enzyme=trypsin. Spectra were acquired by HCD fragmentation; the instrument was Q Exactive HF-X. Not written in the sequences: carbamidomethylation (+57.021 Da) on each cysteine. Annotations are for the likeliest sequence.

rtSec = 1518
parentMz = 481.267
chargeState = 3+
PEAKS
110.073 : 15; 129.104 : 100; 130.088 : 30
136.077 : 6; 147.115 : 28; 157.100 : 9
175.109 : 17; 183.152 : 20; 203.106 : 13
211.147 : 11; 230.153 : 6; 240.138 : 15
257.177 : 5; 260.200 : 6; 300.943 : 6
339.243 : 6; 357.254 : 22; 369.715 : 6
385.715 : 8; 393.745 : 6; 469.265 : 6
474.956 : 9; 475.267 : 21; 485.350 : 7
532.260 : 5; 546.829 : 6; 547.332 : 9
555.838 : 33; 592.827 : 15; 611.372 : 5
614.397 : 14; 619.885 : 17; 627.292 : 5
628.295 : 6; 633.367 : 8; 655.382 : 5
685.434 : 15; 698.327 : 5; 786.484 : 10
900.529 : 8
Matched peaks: 129.104 [y1-H2O] | 130.088 [y1-NH3] | 147.115 [y1] | 475.267 [precursor-H2O³⁺] | 240.138 [b2-H2O] | 110.073 [H immonium] | 592.827 [y11²⁺] | 633.367 [y6] | 385.715 [y7²⁺] | 230.153 [a2] | 260.200 [y2]
Hits:
* EKAELTHSANTLK - 90%
Elemental formula: C61H104N18O22
Bond coverage: 5 of 12
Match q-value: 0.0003
Organism: Brochothrix thermosphacta
Likely interfering peptide: TTKPINTAEKPIK, charge 3, m/z 480.96; its peaks: 203.106 [b2] | 357.254 [y3] | 485.350 [y4] | 614.397 [y5] | 685.434 [y6] | 786.484 [y7] | 900.529 [y8]